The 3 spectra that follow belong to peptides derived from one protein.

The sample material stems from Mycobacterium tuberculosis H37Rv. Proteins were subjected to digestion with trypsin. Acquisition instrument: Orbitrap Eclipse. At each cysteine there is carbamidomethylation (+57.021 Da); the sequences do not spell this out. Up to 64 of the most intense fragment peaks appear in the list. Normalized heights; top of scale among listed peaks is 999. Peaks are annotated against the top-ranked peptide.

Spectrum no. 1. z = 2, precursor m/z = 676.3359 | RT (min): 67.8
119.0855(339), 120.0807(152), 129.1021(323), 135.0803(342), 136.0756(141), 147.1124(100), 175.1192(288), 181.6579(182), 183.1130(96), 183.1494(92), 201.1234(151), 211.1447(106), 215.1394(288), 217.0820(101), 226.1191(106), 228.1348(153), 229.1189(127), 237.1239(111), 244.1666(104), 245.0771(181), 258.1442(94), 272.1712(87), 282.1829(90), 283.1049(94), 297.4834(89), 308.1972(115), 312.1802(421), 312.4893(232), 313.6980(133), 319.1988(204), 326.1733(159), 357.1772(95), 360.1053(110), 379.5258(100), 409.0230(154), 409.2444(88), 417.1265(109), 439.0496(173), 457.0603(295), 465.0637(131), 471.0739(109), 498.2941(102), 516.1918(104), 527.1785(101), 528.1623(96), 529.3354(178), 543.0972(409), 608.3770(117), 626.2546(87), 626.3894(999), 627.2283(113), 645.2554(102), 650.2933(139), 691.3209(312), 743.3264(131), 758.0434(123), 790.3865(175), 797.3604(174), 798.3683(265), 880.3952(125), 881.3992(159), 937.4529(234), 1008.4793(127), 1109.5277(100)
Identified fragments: {"y1": 175.1192, "y2": 312.1802, "y5": 691.3209, "y6": 790.3865, "y7": 937.4529, "y8": 1008.4793, "y9": 1109.5277, "b3-H2O": 326.1733, "a2": 215.1394, "immonium F": 120.0807, "immonium Y": 136.0756}
Sequence: ELTAFVTYDHR, 99%
Probably mixed in: VQEGDDVLDEDGQPPITAK/3 at m/z 675.99, with y1 147.1124, b2 228.1348, y3 319.1988, b3 357.1772, y5 529.3354, y6 626.3894, b7 743.3264

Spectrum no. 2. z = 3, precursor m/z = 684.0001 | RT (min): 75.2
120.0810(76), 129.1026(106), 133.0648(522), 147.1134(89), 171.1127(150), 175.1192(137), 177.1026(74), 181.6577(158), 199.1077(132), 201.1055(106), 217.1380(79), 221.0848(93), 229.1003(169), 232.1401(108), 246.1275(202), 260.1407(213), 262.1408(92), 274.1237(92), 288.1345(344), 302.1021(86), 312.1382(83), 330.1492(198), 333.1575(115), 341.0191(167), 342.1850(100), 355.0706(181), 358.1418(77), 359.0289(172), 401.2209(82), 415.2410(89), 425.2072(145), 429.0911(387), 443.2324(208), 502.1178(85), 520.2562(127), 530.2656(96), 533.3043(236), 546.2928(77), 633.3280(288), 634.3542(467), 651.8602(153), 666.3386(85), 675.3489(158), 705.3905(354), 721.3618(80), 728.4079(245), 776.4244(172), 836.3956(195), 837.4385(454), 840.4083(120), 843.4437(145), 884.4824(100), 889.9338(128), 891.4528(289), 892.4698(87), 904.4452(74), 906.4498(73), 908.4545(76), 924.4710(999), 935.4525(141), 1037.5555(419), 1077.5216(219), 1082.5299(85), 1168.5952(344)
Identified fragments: {"y1": 175.1192, "y2": 232.1401, "y5": 533.3043, "y6": 634.3542, "y7": 705.3905, "y8": 776.4244, "y9": 891.4528, "y11": 1077.5216, "b2": 288.1345, "b3": 401.2209, "a2": 260.1407}
Sequence: TWLTAQSGQGEDAATSTLGR, 99%
Probably mixed in: TPMISPTTIYDK/2 at m/z 683.85, with y1 147.1134, b2 199.1077, y2 262.1408, b3 330.1492, b4 443.2324, b5 530.2656, y7 837.4385, y8 924.4710, y9 1037.5555, y10 1168.5952

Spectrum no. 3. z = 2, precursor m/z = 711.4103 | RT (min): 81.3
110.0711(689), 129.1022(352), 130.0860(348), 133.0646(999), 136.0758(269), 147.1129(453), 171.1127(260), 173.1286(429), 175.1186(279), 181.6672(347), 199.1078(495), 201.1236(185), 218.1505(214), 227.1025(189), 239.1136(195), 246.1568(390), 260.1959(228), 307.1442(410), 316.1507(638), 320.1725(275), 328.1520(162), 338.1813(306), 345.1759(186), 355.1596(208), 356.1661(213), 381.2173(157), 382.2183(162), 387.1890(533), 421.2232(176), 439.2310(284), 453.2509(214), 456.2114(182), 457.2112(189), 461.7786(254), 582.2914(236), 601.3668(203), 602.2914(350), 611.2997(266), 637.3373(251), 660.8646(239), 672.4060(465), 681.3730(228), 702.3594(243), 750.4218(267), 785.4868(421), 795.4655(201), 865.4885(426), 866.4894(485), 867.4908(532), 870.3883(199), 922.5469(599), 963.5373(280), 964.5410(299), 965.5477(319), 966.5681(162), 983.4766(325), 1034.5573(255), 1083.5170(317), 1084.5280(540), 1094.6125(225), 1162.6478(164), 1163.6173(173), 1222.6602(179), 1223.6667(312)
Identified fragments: {"y1": 147.1129, "y2": 260.1959, "y6": 601.3668, "y7": 672.4060, "y8": 785.4868, "y9": 922.5469, "y9++": 461.7786, "b2": 201.1236, "b3": 316.1507, "b4": 387.1890, "b6": 637.3373, "b7": 750.4218, "b10": 963.5373, "b11": 1034.5573, "y1-H2O": 129.1022, "y1-NH3": 130.0860, "a2": 173.1286, "immonium H": 110.0711, "b10 13C": 964.5410, "b10 13C2": 965.5477}
Sequence: SLDAIHLAAAAQIK, 99%

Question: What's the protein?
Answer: Ribonuclease VapC47 (vapC47, P9WF49).

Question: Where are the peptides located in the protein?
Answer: TWLTAQSGQGEDAATSTLGR (24-43), SLDAIHLAAAAQIK (92-105), ELTAFVTYDHR (107-117).

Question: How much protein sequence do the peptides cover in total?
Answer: Sequence coverage: 45/136 residues, 33%.